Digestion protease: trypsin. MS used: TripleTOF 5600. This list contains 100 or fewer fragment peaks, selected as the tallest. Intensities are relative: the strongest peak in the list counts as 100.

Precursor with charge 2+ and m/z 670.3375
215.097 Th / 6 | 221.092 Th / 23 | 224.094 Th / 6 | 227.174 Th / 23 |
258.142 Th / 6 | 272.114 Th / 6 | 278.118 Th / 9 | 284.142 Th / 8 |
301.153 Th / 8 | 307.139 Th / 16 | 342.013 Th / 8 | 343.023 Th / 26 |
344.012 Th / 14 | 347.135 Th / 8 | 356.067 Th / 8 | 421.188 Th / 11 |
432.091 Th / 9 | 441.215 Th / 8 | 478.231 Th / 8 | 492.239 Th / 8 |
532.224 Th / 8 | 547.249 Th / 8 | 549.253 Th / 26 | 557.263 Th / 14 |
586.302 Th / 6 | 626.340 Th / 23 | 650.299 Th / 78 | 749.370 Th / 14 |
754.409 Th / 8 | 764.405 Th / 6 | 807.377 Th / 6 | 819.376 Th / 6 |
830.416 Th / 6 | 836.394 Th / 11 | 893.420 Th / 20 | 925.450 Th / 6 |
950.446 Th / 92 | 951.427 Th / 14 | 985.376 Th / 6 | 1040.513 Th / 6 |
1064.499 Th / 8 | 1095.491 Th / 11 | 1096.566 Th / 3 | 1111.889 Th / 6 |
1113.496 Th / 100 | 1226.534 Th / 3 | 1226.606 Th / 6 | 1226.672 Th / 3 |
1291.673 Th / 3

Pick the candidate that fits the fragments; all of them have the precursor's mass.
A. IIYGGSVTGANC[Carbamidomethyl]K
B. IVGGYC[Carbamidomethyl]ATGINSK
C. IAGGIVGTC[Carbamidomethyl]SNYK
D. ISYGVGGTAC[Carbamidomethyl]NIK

A.

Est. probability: 99%
Labelled peaks: b2 (227.174) | int(YGG) (278.118) | int(GGSV) (301.153) | y2 (307.139) | y3 (421.188) | y5-NH3 (532.224) | y5 (549.253) | y11(2+) (557.263) | y6 (650.299) | y7 (749.370) | y8-NH3 (819.376) | y8 (836.394) | y9 (893.420) | y10 (950.446) | y11-H2O (1095.491) | y11 (1113.496) | y12 (1226.606)